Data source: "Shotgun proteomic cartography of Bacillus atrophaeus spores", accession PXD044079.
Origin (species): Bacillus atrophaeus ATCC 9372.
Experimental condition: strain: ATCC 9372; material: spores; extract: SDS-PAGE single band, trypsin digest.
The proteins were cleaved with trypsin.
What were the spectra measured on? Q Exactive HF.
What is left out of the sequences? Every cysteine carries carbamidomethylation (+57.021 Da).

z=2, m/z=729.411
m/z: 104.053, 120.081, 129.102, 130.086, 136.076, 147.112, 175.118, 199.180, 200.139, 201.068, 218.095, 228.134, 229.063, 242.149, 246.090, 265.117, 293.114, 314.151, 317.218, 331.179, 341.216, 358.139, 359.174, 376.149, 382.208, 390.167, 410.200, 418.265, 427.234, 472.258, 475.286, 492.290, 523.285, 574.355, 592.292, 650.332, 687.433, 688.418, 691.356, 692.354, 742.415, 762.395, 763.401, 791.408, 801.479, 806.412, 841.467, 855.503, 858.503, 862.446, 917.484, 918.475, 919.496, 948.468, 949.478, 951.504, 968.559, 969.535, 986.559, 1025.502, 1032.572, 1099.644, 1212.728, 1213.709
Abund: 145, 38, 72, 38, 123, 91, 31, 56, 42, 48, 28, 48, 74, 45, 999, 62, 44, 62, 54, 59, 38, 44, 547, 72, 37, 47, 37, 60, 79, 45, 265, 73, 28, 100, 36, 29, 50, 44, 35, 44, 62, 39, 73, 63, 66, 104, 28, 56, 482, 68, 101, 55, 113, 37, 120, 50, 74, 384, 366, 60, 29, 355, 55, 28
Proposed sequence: MNIIQGNLVGTGLK
Est. probability: 99%
PTMs: none; Elemental formula: C63H112N18O19S; Calculated monoisotopic mass: 1456.8072 Da; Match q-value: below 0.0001; Protein match: 6,7-dimethyl-8-ribityllumazine synthase (ribH, A0ABM5LYD6); Residues: 1-14; Species: Bacillus atrophaeus; Precursor neutral mass: 1456.807 Da; Stretches of unproven order: M1-N2, G12-L13
Peak labels: 147.11 = y1; 317.22 = y3; 418.27 = y4; 475.29 = y5; 574.36 = y6; 687.43 = y7; 801.48 = y8; 858.50 = y9; 986.56 = y10; 1099.64 = y11; 1212.73 = y12; 246.09 = b2; 359.17 = b3; 472.26 = b4; 129.10 = y1-H2O; 130.09 = y1-NH3; 841.47 = y9-NH3; 969.54 = y10-NH3; 229.06 = b2-NH3; 218.10 = a2; 331.18 = a3; 200.14 = NI-CO internal; 228.13 = NI internal; 242.15 = IQ internal; 341.22 = NII internal; 104.05 = Imm-M